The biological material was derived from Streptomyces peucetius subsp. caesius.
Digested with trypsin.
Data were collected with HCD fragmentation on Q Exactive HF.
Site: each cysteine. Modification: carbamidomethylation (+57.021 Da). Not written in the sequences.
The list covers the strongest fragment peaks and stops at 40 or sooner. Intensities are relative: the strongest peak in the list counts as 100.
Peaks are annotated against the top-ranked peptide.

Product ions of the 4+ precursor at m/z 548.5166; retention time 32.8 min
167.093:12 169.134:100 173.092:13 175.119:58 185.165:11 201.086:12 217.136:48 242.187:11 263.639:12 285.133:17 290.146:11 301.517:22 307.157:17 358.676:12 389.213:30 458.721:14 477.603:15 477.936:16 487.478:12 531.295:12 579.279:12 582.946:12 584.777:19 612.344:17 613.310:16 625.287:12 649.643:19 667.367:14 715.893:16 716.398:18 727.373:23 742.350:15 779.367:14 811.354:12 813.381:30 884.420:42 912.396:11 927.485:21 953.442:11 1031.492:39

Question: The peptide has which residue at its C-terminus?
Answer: Arginine [R].

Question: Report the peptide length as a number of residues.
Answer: It contains 19 residues.

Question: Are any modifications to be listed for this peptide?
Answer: No, none to report.

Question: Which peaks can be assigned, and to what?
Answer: y(1) 175.119, y(2) 290.146, y(3) 389.213, y(4)++ 263.639, y(5) 613.310, y(5)++ 307.157, y(6) 742.350, y(7) 813.381, y(8) 884.420, y(9) 1031.492, y(10)++ 584.777, y(15)+++ 582.946, y(17)+++ 649.643, a(2) 217.136, internal AE-CO 173.092, internal AE 201.086, internal HF 285.133

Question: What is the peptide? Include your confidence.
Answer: LMAEHDQVVHFAAESHVDR (almost certain)

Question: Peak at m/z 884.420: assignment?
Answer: That's y(8) at m/z 884.420, in other words the last 8 residues (AAESHVDR), charge 1+.

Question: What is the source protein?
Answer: dTDP-glucose 4,6-dehydratase (rfbB, A0ABY6I541), residues 73 to 91.

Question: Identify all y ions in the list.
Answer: y1, y2, y3, y4, y5, y6, y7, y8, y9, y10, y15 and y17.

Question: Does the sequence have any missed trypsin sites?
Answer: No missed cleavages.